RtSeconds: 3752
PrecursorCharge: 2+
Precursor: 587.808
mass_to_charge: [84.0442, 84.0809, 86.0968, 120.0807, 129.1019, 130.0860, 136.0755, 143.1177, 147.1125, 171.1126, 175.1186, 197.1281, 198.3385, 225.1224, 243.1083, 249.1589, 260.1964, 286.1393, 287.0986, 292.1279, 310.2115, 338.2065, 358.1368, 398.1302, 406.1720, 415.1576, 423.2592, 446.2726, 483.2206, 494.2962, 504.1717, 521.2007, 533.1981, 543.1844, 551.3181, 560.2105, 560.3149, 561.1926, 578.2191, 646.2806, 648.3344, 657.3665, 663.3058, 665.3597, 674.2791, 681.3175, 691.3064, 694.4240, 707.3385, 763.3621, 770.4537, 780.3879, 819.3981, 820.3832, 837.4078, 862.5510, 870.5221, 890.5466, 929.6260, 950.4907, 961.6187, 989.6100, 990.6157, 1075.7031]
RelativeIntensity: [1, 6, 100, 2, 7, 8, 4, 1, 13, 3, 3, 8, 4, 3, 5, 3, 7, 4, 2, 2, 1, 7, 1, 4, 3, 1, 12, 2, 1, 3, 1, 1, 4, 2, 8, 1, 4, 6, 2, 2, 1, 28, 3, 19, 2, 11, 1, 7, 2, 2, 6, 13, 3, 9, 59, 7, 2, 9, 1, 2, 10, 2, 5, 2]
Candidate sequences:
1. (pyro)-QLLGDNGAYIK - 0.99
Modifications: cyclisation to pyroglutamate on the N-terminus; Formula: C53H83N13O17; Matched intensity: 72%; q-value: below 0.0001; Taxon: Schistosoma mansoni; Neutral mass: 1173.601 Da; Residues the ladder does not order: Q1-L2
Matched peaks:
mz,ion
84.0442,a1
84.0809,imm. K-NH3
86.0968,imm. L/I
129.1019,y1-H2O
130.0860,y1-NH3
136.0755,imm. Y
143.1177,internal LG-CO
147.1125,y1
171.1126,internal LG
197.1281,a2
225.1224,b2
243.1083,internal NGA
260.1964,y2
286.1393,internal LGD
287.0986,internal GDN
292.1279,internal GAY
310.2115,a3
338.2065,b3
358.1368,internal DNGA
406.1720,internal NGAY
423.2592,y3
494.2962,y4
551.3181,y5
648.3344,y6-NH3
663.3058,b7-H2O
665.3597,y6
681.3175,b7
763.3621,y7-NH3
780.3879,y7
819.3981,y8-H2O
820.3832,y8-NH3
837.4078,y8
950.4907,y9
Probable second peptide in the scan: DIVRPLPVVLPNSALR (3+), giving y1 175.1186, y4 446.2726, y5 560.3149, y6 657.3665, b6 694.4240, y7 770.4537, b8 890.5466, b9 989.6100

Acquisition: Sample organism: Schistosoma mansoni. Recorded for this sample: material: esophageal fragment of adult worm; time: adult, 45 days after mouse infection. Proteins were subjected to digestion with trypsin. MS instrument: Q Exactive HF.